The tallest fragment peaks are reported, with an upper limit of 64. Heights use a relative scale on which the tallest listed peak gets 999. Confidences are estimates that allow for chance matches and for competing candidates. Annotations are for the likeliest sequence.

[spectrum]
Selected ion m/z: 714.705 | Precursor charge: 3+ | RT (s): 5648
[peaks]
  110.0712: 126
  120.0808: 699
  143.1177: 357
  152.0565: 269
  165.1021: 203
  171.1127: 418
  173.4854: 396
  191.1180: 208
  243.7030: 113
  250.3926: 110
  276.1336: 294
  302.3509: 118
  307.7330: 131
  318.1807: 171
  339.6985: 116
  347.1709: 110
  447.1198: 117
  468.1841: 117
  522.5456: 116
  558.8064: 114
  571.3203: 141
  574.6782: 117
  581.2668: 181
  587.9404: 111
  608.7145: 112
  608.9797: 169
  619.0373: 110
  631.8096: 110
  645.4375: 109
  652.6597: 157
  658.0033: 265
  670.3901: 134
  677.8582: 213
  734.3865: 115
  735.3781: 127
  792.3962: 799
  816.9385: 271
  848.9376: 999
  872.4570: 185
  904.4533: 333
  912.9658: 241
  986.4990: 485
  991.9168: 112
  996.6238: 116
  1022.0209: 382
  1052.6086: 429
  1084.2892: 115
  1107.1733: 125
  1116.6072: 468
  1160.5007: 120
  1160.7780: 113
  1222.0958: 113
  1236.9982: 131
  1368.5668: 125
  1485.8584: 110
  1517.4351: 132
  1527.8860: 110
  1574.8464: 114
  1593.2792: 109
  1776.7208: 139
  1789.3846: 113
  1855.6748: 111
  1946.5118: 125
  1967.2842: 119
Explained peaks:
- 734.3865: y6
- 1116.6072: y10
- 558.8064: y10++
- 677.8582: y12++
- 735.3781: y13++
- 792.3962: y14++
- 848.9376: y15++
- 912.9658: y16++
- 608.9797: y16+++
- 986.4990: y17++
- 658.0033: y17+++
- 1022.0209: y18++
- 171.1127: b2
- 318.1807: b3
- 571.3203: y5-CH4SO
- 670.3901: y6-CH4SO
- 1052.6086: y10-CH4SO
- 816.9385: y15-CH4SO++
- 904.4533: y16-NH3++
- 143.1177: a2
- 276.1336: FQ internal
- 347.1709: AFQ internal
- 468.1841: NDTH internal
- 110.0712: imm. H
- 120.0808: imm. F
Proposed peptide: VAFQLNDTHPTIAVAELM(ox)R (confident)
Elemental formula: C94H152N26O29S
Calculated mass: 2141.0939 Da
Explained intensity: 60%
Order not shown by the fragments: T8-H9, P10-A13, V14-R19

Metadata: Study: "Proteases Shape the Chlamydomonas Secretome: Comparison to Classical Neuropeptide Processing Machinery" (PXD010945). The sample material stems from Chlamydomonas reinhardtii. Recorded for this sample: material: soluble secretome of mating gametes; extract: SDS-PAGE gel slice, tryptic digest. The protein sample was treated with trypsin for digestion. The instrument used was Orbitrap Fusion.